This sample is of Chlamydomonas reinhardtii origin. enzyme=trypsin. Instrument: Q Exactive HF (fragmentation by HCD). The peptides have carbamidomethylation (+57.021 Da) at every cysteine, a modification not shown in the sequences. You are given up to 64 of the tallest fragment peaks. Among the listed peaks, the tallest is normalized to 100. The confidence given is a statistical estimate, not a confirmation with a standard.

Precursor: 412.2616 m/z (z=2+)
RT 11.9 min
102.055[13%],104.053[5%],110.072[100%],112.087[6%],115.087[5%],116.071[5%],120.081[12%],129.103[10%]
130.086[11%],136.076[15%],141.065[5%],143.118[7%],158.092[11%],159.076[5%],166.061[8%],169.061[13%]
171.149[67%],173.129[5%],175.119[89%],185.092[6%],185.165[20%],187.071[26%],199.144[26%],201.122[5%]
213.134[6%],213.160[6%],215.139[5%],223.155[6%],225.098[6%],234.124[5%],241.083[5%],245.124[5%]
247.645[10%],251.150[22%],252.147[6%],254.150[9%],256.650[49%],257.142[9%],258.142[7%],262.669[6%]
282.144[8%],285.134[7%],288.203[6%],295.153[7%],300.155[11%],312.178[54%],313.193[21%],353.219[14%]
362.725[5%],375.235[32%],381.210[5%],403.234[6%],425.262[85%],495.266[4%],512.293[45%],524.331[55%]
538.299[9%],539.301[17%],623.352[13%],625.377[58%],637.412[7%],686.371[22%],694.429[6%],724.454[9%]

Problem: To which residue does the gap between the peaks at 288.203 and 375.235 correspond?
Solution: Gap: 87.032 | Match: serine (S) | Residue mass: 87.032

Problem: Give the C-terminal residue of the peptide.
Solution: Arginine, written R.

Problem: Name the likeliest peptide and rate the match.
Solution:
- VVLHSLR, near certain

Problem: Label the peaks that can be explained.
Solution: immonium H (110.072) | immonium R-NH3 (112.087) | y(1)-NH3 (158.092) | a(2) (171.149) | internal-SL-CO (173.129) | y(1) (175.119) | internal-VL-CO (185.165) | b(2) (199.144) | internal-SL (201.122) | internal-VL (213.160) | internal-LH-CO (223.155) | internal-HS (225.098) | y(4)-H2O²⁺ (247.645) | internal-LH (251.150) | y(4)²⁺ (256.650) | y(2) (288.203) | y(5)²⁺ (313.193) | y(6)²⁺ (362.725) | y(3) (375.235) | y(4)-NH3 (495.266) | y(4) (512.293) | y(5) (625.377)
Looks chimeric with: EGLVIHR [z=2] - b(2) (187.071) | b(3) (300.155) | y(2) (312.178) | y(3) (425.262) | y(4) (524.331) | y(5) (637.412)